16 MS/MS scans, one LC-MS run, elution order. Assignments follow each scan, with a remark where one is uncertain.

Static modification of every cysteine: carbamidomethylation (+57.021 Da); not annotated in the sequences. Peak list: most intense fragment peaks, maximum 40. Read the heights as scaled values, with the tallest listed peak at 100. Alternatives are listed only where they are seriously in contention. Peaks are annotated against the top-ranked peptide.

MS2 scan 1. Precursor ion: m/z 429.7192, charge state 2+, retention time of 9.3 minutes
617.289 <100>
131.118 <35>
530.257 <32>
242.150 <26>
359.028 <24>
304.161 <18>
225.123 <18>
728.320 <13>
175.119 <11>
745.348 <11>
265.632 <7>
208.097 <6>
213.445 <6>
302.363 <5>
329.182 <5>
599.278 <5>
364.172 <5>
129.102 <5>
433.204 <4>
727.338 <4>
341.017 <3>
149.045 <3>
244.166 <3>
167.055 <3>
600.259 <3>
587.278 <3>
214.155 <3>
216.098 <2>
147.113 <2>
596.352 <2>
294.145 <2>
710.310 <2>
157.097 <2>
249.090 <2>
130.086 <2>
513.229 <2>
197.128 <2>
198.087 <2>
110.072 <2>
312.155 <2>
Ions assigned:
y1 +R	175.119
y2 +E	304.161
y3 +E	433.204
y4 +P	530.257
y4^2	265.632
y5 +S	617.289
y6 +Q	745.348
b2 +LQ	242.150
b3 +S	329.182
y4-17	513.229
y5-18	599.278
y5-17	600.259
y6-18	727.338
y6-17	728.320
y6-18^2	364.172
b2-17	225.123
b3-17	312.155
a2	214.155
internal QS-18	198.087
internal QS	216.098
Potential peptides:
1. LQSPEER | 0.99

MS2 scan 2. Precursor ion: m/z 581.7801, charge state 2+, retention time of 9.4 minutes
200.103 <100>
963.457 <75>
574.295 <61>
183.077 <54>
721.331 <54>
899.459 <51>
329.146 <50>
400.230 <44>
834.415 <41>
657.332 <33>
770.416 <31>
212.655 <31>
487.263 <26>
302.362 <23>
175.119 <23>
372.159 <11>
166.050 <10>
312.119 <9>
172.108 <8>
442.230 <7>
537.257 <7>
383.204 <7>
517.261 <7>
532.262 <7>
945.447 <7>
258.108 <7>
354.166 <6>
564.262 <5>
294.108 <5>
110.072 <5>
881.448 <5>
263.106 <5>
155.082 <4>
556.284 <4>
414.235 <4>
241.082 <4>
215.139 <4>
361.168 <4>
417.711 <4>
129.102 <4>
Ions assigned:
y1 +R	175.119
y3 +PQ	400.230
y4 +S	487.263
y5 +S	574.295
y6 +M[+15.9949]	721.331
y6^2	361.168
y7 +L	834.415
y7^2	417.711
y8 +E	963.457
b2 +AQ	200.103
b3 +E	329.146
b4 +L	442.230
y3-17	383.204
y5-18	556.284
y6-64	657.332
y7-64	770.416
y8-64	899.459
y8-18	945.447
y9-18^2	537.257
b2-17	183.077
b3-17	312.119
a2	172.108
a4	414.235
internal QE	258.108
Potential peptides:
1. AQELM[+15.9949]SSPQR | 0.99

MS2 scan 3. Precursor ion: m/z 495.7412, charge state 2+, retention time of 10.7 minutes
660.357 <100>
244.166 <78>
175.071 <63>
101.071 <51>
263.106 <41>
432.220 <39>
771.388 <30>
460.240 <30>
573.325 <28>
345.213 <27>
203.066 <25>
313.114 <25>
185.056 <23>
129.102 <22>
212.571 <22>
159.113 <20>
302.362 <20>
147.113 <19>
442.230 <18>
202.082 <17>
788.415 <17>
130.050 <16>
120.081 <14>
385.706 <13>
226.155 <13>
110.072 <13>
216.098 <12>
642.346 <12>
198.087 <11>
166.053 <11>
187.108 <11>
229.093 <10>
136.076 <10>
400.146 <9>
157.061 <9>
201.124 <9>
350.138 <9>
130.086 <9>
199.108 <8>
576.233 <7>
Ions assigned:
y1 +K	147.113
y2 +P	244.166
y3 +T	345.213
y4 +D	460.240
y5 +I	573.325
y6 +S	660.357
y7 +Q	788.415
b2 +DS	203.066
y1-18	129.102
y1-17	130.086
y2-18	226.155
y4-18	442.230
y6-18	642.346
y7-17	771.388
y7-18^2	385.706
b2-18	185.056
b3-18	313.114
b4-18	400.146
a2	175.071
internal SQ-18	198.087
internal TP	199.108
internal SI	201.124
internal SQ	216.098
Imm-Q	101.071
Potential peptides:
1. DSQSIDTPK | 0.99

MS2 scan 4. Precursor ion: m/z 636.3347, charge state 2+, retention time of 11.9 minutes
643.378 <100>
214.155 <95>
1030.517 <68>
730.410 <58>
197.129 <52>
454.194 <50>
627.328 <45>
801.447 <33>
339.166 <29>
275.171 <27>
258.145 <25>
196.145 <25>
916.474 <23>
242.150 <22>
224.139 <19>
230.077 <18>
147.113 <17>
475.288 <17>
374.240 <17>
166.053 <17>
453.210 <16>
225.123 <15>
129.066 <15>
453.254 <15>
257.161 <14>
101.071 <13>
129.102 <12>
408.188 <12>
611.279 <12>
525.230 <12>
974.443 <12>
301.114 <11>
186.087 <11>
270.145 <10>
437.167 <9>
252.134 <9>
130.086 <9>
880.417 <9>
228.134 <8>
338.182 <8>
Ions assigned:
y1 +K	147.113
y2 +Q	275.171
y3 +V	374.240
y4 +T	475.288
y6 +PA	643.378
y7 +S	730.410
y8 +A	801.447
y9 +D	916.474
y10 +N	1030.517
b2 +QI	242.150
y1-18	129.102
y1-17	130.086
y2-18	257.161
y2-17	258.145
b2-18	224.139
b2-17	225.123
b3-18	338.182
b3-17	339.166
b4-18	453.210
b4-17	454.194
b5-17	525.230
b6-18	611.279
b9-18	880.417
a1	101.071
a2	214.155
p-18^2	627.328
internal IN	228.134
internal ND	230.077
internal PAT-18	252.134
internal PAT	270.145
internal NDA	301.114
Potential peptides:
1. QINDASPATVQK | 0.99

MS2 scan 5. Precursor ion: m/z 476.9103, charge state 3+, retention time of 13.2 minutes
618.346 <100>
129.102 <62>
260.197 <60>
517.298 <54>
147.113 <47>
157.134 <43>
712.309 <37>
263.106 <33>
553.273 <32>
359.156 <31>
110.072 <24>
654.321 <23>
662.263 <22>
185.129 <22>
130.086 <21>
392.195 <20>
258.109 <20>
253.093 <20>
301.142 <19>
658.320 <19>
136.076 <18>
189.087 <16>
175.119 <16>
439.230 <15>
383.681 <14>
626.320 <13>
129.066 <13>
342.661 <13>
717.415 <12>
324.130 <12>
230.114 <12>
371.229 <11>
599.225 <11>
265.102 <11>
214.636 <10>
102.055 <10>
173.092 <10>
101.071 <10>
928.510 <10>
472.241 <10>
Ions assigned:
y1 +K	147.113
y2 +I	260.197
y5 +GAE	517.298
y6 +T	618.346
y7 +V	717.415
y12^2	658.320
b2 +LA	185.129
b6	712.309
y1-18	129.102
y1-17	130.086
y3-18	371.229
y9-64	928.510
y12-64^2	626.320
a2	157.134
internal GA	129.066
internal TGA	230.114
internal DH	253.093
internal GAE	258.109
internal ADH	324.130
internal TGAE	359.156
Imm-Q	101.071
Imm-E	102.055
Imm-H	110.072
Potential peptides:
1. LADHM[+15.9949]QVTGAEIK | 0.99

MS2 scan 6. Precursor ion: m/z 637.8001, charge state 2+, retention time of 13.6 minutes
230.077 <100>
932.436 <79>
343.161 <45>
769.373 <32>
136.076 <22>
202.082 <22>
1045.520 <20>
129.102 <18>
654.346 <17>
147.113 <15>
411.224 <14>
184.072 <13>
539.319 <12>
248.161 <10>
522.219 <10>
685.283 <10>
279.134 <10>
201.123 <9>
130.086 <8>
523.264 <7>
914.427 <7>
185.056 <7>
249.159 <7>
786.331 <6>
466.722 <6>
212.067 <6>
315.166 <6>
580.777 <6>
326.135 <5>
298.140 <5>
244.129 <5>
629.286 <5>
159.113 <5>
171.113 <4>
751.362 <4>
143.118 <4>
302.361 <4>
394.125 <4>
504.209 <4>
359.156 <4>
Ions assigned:
y1 +K	147.113
y2 +T	248.161
y3 +Y	411.224
y4 +K	539.319
y5 +D	654.346
y6 +D	769.373
y7 +Y	932.436
y7^2	466.722
y8 +I	1045.520
y8^2	523.264
y9^2 +D	580.777
b2 +ND	230.077
b3 +I	343.161
y1-18	129.102
y1-17	130.086
y6-18	751.362
y7-18	914.427
b2-18	212.067
b3-17	326.135
a2	202.082
a3	315.166
p-17^2	629.286
internal DK	244.129
internal DDK	359.156
internal YDD	394.125
internal YDDK	522.219
Imm-Y	136.076
Potential peptides:
1. NDIYDDKYTK | 0.99

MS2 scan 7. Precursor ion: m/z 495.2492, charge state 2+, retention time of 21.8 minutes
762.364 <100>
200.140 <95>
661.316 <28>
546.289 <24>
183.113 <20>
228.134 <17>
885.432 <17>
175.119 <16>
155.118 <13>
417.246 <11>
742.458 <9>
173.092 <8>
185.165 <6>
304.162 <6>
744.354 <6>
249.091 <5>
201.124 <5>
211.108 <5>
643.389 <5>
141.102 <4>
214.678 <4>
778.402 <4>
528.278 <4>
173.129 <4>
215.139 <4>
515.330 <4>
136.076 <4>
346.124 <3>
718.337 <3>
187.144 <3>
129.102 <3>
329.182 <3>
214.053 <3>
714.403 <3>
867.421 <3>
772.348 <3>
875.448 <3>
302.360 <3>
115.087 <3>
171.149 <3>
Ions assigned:
y1 +R	175.119
y2 +E	304.162
y3 +L	417.246
y4 +E	546.289
y5 +D	661.316
y6 +T	762.364
y7 +L	875.448
b2 +NL	228.134
b3 +T	329.182
y4-18	528.278
y6-18	744.354
b2-17	211.108
a2	200.140
internal LT-28	187.144
internal LT	215.139
internal TDE	346.124
Potential peptides:
1. NLTDELER | 0.99

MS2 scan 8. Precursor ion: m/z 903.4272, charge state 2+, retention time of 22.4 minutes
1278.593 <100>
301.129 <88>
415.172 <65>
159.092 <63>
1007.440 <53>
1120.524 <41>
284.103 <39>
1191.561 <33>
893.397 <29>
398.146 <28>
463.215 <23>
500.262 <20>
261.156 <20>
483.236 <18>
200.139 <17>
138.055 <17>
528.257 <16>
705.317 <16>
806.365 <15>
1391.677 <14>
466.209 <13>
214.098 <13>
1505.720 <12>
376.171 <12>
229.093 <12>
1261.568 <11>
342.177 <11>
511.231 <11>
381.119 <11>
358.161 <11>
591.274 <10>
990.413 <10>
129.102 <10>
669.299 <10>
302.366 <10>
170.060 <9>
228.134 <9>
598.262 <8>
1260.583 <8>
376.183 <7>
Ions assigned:
y2 +NK	261.156
y3 +D	376.183
y4 +S	463.215
y5 +Q	591.274
y6 +N	705.317
y7 +T	806.365
y8 +S	893.397
y9 +N	1007.440
y10 +L	1120.524
y11 +A	1191.561
y12 +S	1278.593
y13 +I	1391.677
y14 +N	1505.720
b2 +WN	301.129
b3 +N	415.172
b4 +I	528.257
y1-18	129.102
y9-17	990.413
y12-18	1260.583
y12-17	1261.568
b2-17	284.103
b3-17	398.146
b4-17	511.231
b5-17	598.262
b6-17	669.299
a4	500.262
internal NI-28	200.139
internal NI	228.134
internal NN	229.093
internal NNI	342.177
Imm-W	159.092
Potential peptides:
1. WNNISALNSTNQSDNK | 0.99

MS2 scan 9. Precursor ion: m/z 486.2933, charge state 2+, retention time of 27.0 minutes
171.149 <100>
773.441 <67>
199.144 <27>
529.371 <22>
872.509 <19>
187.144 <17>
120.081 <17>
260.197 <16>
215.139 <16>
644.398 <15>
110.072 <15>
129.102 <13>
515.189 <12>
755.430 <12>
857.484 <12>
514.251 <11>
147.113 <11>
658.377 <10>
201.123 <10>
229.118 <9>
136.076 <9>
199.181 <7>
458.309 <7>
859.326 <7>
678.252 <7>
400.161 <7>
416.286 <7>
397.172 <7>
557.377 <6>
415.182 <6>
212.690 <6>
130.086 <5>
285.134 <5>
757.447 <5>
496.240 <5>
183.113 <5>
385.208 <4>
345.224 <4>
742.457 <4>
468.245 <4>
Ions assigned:
y1 +K	147.113
y2 +L	260.197
y4 +GV	416.286
y5 +L	529.371
y6 +D	644.398
y7 +E	773.441
y8 +V	872.509
b2 +VV	199.144
y1-18	129.102
y1-17	130.086
y7-18	755.430
a2	171.149
internal VE-28	201.123
internal VE	229.118
internal DLGV	385.208
internal EDLG	415.182
Potential peptides:
1. VVEDLGVLK | 0.99

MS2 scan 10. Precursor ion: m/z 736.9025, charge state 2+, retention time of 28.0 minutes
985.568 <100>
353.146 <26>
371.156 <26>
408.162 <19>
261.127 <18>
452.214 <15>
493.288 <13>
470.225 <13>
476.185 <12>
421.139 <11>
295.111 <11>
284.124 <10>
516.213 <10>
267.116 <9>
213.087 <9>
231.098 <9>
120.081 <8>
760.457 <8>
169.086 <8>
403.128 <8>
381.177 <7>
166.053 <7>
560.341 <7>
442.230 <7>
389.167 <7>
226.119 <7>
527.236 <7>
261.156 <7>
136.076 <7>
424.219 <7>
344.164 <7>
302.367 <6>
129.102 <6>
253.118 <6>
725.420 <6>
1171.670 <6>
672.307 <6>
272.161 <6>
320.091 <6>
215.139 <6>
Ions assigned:
y2 +NK	261.156
y5 +SLV	560.341
y7 +SL	760.457
y9 +PQ	985.568
y9^2	493.288
y11 +SV	1171.670
b2 +ET	231.098
b4 +AS	389.167
y1-18	129.102
b2-18	213.087
b3-18	284.124
b4-18	371.156
b5-18	470.225
internal PQ	226.119
Potential peptides:
1. ETASVPQSLSLVNK | 0.99

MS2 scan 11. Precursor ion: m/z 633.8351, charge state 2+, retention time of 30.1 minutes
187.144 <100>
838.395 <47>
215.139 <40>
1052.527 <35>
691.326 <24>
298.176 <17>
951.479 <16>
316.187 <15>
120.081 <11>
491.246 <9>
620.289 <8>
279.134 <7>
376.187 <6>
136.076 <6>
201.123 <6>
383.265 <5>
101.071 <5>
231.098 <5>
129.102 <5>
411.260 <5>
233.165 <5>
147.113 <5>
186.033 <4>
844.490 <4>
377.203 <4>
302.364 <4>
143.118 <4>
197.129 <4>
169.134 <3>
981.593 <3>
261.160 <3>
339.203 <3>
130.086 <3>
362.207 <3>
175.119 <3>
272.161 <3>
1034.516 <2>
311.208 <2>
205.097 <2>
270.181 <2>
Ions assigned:
y1 +K	147.113
y3 +TE	377.203
y4 +N	491.246
y5 +E	620.289
y6 +A	691.326
y7 +F	838.395
y8 +L	951.479
y9 +T	1052.527
b2 +TL	215.139
b3 +T	316.187
y1-18	129.102
y1-17	130.086
y9-18	1034.516
b2-18	197.129
b3-18	298.176
b4-18	411.260
a2	187.144
internal TE	231.098
internal LF-28	233.165
internal LF	261.160
internal TLF	362.207
Imm-F	120.081
Potential peptides:
1. TLTLFAENTEK | 0.99

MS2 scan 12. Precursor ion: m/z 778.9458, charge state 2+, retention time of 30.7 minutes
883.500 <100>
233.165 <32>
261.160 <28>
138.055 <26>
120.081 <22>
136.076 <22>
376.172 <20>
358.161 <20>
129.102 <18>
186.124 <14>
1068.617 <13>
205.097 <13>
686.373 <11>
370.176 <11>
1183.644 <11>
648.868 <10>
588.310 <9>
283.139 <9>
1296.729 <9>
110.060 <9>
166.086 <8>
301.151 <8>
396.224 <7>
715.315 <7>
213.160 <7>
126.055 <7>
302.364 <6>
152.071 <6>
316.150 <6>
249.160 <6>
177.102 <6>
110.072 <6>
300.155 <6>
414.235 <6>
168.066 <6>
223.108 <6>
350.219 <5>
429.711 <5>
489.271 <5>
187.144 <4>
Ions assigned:
y5	588.310
y8 +PVV	883.500
y10 +GK	1068.617
y11 +D	1183.644
y12 +L	1296.729
y12^2	648.868
b2 +FI	261.160
b4 +LD	489.271
a2	233.165
internal GK	186.124
internal DGK	301.151
internal LDGK	414.235
Imm-F	120.081
Potential peptides:
1. FILDGKPVVGENIR | 0.90

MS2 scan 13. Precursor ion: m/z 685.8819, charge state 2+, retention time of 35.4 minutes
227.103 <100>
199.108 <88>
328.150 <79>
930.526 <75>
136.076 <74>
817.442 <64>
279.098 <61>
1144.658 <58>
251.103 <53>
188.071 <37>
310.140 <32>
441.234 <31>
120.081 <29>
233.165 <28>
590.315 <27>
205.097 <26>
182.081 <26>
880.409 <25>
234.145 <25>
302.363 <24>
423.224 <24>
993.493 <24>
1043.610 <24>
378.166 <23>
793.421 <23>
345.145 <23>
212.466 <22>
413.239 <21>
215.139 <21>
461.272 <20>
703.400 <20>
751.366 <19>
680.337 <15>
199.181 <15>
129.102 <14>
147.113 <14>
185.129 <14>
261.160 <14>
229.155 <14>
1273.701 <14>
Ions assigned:
y1 +K	147.113
y2 +S	234.145
y4 +NL	461.272
y5 +E	590.315
y6 +I	703.400
y7 +N	817.442
y8 +I	930.526
y9 +I	1043.610
y10 +T	1144.658
y11 +E	1273.701
b2 +PE	227.103
b3 +T	328.150
b4 +I	441.234
y1-18	129.102
b3-18	310.140
b4-18	423.224
a2	199.108
a4	413.239
internal TI	215.139
Potential peptides:
1. PETIINIENLSK | 0.99
Likely co-fragmented peptide: DYVIEMSLSEGK (2+), giving b2 279.098, b3 378.166, y7 751.366, y8 880.409, y9 993.493

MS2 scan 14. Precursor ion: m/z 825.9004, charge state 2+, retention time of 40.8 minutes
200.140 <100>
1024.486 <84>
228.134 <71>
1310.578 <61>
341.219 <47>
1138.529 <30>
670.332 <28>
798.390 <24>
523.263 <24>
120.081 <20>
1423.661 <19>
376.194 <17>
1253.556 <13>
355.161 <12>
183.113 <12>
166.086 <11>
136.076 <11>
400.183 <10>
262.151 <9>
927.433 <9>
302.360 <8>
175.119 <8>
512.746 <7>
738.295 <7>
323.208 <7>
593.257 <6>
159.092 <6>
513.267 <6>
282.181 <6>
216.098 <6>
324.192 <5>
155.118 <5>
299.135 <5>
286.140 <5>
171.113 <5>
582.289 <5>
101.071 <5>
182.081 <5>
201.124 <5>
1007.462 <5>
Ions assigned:
y1 +R	175.119
y2 +S	262.151
y3 +N	376.194
y4 +F	523.263
y5 +F	670.332
y6 +Q	798.390
y7 +E	927.433
y8 +P	1024.486
y8^2	512.746
y9 +N	1138.529
y10 +D	1253.556
y11 +G	1310.578
y12 +L	1423.661
b2 +NL	228.134
b3 +L	341.219
b5 +GD	513.267
y8-17	1007.462
b3-18	323.208
b3-17	324.192
a2	200.140
internal LG	171.113
internal LGD	286.140
internal PEQ	355.161
internal LGDN	400.183
Imm-Q	101.071
Imm-F	120.081
Potential peptides:
1. NLLGDNPEQFFNSR | 0.99

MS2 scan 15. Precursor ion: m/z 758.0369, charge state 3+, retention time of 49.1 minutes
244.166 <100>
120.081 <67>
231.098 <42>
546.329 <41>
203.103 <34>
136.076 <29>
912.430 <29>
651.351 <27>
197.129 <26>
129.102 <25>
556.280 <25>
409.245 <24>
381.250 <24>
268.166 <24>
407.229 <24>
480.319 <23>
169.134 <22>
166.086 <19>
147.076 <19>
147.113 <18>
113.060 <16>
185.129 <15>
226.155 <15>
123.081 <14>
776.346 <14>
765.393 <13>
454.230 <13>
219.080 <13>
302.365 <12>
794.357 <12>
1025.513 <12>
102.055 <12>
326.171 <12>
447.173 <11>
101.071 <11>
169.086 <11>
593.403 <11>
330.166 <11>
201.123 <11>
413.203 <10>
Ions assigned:
y1 +K	147.113
y2 +P	244.166
y3 +Y	407.229
y5 +PF	651.351
y6 +N	765.393
y7 +M[+15.9949]	912.430
y8 +I	1025.513
b2 +TE	231.098
b4 +TD	447.173
b7 +LFS	794.357
y1-18	129.102
y2-18	226.155
b7-18	776.346
a2	203.103
internal PV-28	169.134
internal PV	197.129
internal PVE	326.171
internal TDL	330.166
internal SPVE	413.203
internal PVEQ	454.230
Imm-Q	101.071
Imm-E	102.055
Imm-F	120.081
Imm-Y	136.076
Potential peptides:
1. TETDLFSPVEQIM[+15.9949]NPFYPK | 0.99

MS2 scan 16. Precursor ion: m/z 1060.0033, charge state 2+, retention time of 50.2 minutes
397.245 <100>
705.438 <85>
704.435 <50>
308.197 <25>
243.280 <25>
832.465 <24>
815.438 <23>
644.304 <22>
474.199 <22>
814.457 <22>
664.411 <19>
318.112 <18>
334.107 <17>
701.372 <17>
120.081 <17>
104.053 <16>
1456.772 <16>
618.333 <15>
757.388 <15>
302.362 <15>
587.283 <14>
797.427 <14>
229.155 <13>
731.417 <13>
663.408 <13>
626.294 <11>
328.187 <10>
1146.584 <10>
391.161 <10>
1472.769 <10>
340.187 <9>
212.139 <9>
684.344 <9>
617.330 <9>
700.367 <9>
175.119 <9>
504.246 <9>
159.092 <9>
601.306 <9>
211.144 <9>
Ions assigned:
y1 +R	175.119
y12	1456.772
b3 +ADM[+15.9949]	334.107
Imm-M	104.053
Potential peptides:
1. ADM[+15.9949]VDDPELLELVEMEVR | 0.35
2. ADMVDDPELLELVEM[+15.9949]EVR | 0.25

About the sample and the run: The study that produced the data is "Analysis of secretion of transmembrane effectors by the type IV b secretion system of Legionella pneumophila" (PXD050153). Taxonomy: Legionella pneumophila. The study asks how transmembrane-domain effectors of Legionella pneumophila are secreted by the type IVb (Dot/Icm) secretion system. Bacterial crude membranes were separated on a sucrose density gradient into 12 fractions, and fractions were analysed by in-gel digestion and LC-MS/MS to profile effector localisation. Some inner membrane samples were urea-extracted before analysis. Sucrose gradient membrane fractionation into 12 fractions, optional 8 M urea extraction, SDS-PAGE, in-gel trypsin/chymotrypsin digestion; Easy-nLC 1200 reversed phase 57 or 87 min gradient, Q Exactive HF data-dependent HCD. For digestion, trypsin was used. For these spectra the fragmentation method was HCD.